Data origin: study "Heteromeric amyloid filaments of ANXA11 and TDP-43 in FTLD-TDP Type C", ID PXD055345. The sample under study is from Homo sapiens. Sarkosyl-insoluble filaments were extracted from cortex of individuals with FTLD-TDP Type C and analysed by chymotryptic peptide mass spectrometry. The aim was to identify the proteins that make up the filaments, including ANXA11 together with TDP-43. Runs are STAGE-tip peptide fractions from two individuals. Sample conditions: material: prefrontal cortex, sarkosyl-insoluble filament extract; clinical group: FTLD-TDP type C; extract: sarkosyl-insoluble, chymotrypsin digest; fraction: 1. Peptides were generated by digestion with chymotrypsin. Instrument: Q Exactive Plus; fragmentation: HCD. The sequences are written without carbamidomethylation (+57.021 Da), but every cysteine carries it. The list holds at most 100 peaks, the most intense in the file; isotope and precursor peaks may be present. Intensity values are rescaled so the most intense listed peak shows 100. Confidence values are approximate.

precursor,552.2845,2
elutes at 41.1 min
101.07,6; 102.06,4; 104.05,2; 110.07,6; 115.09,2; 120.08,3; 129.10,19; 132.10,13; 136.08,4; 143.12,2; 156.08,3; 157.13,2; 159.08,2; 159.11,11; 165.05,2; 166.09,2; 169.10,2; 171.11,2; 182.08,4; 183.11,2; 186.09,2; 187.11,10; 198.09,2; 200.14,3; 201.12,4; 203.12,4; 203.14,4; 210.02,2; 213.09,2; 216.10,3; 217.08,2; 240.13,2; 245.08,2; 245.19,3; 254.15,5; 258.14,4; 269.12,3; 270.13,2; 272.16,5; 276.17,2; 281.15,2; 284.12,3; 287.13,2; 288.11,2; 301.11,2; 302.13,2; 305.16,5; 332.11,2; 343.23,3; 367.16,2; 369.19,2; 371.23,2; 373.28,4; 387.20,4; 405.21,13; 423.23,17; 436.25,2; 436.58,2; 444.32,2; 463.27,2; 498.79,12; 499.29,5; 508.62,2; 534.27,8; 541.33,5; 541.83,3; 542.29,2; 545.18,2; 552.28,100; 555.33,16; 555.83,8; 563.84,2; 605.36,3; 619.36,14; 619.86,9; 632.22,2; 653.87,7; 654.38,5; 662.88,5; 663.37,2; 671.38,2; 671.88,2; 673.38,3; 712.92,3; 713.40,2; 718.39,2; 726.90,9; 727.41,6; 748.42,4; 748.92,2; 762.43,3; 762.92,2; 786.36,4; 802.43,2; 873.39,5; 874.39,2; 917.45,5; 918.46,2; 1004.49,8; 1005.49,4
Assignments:
132.10: y1 +L
245.19: y2 +I
373.28: y3 +K
444.32: y4 +A
673.38: y6 +ND
802.43: y7 +E
917.45: y8 +D
1004.49: y9 +S
187.11: b2 +VS
302.13: b3 +D
541.33: y5-H2O
169.10: b2-H2O
284.12: b3-H2O
159.11: a2
102.06: imm. E
918.46: y8 13C
1005.49: y9 13C
Potential peptides:
  VSDENDAKIL | 0.99
Modifications: none
Share of listed intensity explained: 16%
Bond coverage: 8 of 9
Observed mass: 1102.554 Da